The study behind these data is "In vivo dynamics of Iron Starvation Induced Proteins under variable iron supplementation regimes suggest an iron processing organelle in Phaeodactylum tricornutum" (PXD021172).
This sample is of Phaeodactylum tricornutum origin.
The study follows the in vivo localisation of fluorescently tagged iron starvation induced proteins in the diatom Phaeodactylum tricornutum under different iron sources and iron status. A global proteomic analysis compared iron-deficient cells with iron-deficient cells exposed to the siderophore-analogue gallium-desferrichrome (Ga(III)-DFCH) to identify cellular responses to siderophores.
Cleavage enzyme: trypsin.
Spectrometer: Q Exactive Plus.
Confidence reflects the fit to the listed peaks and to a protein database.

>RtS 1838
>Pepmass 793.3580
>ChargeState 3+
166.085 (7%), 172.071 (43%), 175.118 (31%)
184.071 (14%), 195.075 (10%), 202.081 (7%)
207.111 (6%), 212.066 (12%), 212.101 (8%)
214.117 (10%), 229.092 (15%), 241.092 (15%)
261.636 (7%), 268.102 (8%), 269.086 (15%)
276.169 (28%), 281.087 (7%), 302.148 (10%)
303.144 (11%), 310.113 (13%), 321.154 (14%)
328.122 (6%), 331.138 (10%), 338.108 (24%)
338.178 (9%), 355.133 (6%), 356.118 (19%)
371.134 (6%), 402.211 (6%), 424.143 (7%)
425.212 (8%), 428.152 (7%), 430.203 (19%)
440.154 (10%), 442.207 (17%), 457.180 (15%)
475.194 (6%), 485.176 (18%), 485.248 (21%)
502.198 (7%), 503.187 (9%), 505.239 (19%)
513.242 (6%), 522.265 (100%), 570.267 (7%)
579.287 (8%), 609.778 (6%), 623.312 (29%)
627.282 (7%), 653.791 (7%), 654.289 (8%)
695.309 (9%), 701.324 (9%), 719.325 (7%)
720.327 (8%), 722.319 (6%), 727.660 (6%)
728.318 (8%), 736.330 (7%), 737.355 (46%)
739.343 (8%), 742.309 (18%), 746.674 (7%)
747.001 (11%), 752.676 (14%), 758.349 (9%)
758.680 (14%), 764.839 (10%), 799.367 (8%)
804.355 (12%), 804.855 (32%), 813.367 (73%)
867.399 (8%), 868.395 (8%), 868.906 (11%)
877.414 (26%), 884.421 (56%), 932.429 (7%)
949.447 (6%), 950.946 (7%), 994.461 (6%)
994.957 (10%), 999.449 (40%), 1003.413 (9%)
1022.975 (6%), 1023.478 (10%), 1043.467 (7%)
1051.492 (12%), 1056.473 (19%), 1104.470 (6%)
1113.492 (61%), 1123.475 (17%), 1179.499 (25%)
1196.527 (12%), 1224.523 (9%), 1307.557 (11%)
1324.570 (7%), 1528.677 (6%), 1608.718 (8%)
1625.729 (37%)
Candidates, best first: {"GNGGSFKPGFQM[Carbamidomethyl]GGDFNTPSYR": "60%"}
Neutral mass: 2377.052 Da
Assignments: 172.071 is b2; 175.118 is y1; 184.071 is int GGS-H2O; 202.081 is int GGS; 212.066 is b3-NH3; 229.092 is b3; 261.636 is y4 2+; 268.102 is b4-H2O; 269.086 is b4-NH3; 276.169 is int FK; 302.148 is int PGF; 321.154 is y2-NH3; 338.178 is y2; 355.133 is b5-H2O; 356.118 is b5-NH3; 425.212 is y3; 430.203 is int PGFQ; 502.198 is b6-H2O; 503.187 is b6-NH3; 505.239 is y4-NH3; 522.265 is y4; 623.312 is y5; 720.327 is y6-NH3; 736.330 is y20 3+; 737.355 is y6; 867.399 is y7-NH3; 868.395 is y7-NH3 isotope; 884.421 is y7; 932.429 is b10-NH3; 949.447 is b10; 994.461 is y17-H2O 2+; 994.957 is y17-H2O 2+ isotope; 999.449 is y8; 1056.473 is y9; 1113.492 is y10